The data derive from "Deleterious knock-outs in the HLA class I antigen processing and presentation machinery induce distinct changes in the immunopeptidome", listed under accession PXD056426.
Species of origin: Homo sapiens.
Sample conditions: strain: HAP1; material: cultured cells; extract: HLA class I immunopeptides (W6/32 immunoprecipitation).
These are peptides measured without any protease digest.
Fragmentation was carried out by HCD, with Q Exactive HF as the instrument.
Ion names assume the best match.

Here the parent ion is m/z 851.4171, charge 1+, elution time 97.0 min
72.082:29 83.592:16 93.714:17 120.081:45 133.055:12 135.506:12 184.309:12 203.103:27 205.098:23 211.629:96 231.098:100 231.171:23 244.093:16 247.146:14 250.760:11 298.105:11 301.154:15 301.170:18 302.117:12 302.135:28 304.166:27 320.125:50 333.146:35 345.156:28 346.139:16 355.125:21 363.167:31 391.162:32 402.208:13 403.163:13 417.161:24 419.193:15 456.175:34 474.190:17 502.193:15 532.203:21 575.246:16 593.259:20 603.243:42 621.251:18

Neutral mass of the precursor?
A neutral mass of 850.410 Da follows from (m/z − 1.00728) × 1.

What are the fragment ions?
y2 (231.171), b2 (231.098), b3 (302.135), b4 (417.161), b5 (474.190), b6 (621.251), b5-H2O (456.175), b6-H2O (603.243), a2 (203.103), a6 (593.259), internal-ADG (244.093), internal-GFV (304.166), internal-DGF (320.125), internal-ADGF (391.162), internal-DGFV (419.193), immonium V (72.082), immonium F (120.081)

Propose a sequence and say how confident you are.
TEADGFVL
Probability correct: 98%

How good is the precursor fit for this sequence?
The error is +3.0 ppm relative to the theoretical m/z of 851.4145.

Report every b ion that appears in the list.
b2, b3, b4, b5 and b6.